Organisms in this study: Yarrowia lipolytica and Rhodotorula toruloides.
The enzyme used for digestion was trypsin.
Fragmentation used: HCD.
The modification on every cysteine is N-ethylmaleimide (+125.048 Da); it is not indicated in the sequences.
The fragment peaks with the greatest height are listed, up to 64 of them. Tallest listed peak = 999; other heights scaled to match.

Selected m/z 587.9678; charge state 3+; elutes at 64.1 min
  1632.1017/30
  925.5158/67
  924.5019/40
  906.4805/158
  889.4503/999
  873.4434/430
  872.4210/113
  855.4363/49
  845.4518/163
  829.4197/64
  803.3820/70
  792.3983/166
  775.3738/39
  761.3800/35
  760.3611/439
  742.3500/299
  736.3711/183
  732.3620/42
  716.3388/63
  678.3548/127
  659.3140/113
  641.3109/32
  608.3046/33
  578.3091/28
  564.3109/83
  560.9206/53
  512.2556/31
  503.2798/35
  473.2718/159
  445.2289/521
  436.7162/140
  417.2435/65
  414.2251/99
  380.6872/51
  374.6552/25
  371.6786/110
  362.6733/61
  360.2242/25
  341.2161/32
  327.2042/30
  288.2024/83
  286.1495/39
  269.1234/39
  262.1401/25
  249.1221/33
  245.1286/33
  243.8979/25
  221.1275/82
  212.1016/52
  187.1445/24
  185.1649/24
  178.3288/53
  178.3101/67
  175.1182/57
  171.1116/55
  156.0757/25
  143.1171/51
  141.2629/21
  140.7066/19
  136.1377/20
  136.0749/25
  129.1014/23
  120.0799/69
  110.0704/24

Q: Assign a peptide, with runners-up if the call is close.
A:
1. ERPFETLPNNFELR | 0.99

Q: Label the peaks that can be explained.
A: 120.0799: imm(F), 175.1182: y1, 212.1016: PN internal, 245.1286: PF internal, 269.1234: b2-NH3, 286.1495: b2, 288.2024: y2, 371.6786: b6-H2O++, 380.6872: b6++, 417.2435: y3, 436.7162: y7-NH3++, 445.2289: y7++, 512.2556: b4-H2O, 564.3109: y4, 608.3046: y10-NH3++, 659.3140: b5, 678.3548: y5, 732.3620: a6, 742.3500: b6-H2O, 760.3611: b6, 775.3738: y6-NH3, 792.3983: y6, 845.4518: a7, 855.4363: b7-H2O, 872.4210: y7-NH3, 873.4434: b7, 889.4503: y7

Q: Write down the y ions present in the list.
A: y1, y2, y3, y4, y5, y6 and y7.

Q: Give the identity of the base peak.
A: For m/z 889.4503, the assignment is y7: the last 7 residues (PNNFELR), charge 1+.

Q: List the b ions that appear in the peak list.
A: b2, b5, b6 and b7.